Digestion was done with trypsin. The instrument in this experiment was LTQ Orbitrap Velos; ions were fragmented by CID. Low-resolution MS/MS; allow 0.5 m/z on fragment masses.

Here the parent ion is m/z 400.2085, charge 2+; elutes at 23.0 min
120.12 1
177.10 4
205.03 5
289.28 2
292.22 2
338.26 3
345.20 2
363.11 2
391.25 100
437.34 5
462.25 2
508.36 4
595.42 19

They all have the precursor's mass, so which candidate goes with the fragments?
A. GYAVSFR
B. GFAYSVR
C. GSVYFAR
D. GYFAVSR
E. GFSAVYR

Chosen: E (GFSAVYR). Matched ions (b and y): 3 for A, 2 for B, 0 for C, 0 for D and 8 for E.

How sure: very strong
Ions assigned:
* 120.12 = immonium F
* 177.10 = a2
* 205.03 = b2
* 289.28 = y5-H2O++
* 292.22 = b3
* 338.26 = y2
* 345.20 = b4-H2O
* 391.25 = precursor-H2O++
* 437.34 = y3
* 462.25 = b5
* 508.36 = y4
* 595.42 = y5